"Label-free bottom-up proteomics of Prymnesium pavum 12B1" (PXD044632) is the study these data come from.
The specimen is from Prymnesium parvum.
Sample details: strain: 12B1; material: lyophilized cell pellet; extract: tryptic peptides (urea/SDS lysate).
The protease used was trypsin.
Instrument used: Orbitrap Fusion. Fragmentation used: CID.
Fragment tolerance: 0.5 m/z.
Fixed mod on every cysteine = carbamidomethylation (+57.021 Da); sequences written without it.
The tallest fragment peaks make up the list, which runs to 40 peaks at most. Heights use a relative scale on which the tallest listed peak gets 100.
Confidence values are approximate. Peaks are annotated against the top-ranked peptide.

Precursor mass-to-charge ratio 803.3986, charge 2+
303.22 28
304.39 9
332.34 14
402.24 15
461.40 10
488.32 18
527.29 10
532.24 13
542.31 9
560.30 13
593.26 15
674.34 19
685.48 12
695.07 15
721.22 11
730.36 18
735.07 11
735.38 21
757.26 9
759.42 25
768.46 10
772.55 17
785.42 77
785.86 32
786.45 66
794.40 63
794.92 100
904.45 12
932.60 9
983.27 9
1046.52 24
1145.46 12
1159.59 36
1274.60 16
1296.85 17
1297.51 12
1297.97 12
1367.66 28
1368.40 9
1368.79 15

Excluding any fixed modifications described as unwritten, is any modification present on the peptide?
No modifications to list.

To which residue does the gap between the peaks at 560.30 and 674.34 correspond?
The peaks are 114.04 apart, matching asparagine (N) with residue mass 114.04.

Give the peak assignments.
y(4) 332.34
y(5) 461.40
y(9) 932.60
y(10) 1046.52
y(11) 1159.59
y(13) 1367.66
y(14)(2+) 735.07
b(5) 560.30
b(6) 674.34
b(8) 904.45
b(10) 1145.46
b(11) 1274.60
b(13)(2+) 695.07
b(14)(2+) 730.36
b(5)-H2O 542.31
a(5) 532.24
p-H2O(2+) 794.40

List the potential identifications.
HTAHLNTEQIEGGAK - 99%

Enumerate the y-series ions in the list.
y4, y5, y9, y10, y11, y13 and y14.

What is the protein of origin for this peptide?
NAD-dependent epimerase/dehydratase domain-containing protein (AB1Y20_006443, A0AB34J0P3), residues 328 to 342.

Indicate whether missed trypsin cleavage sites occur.
No missed cleavages.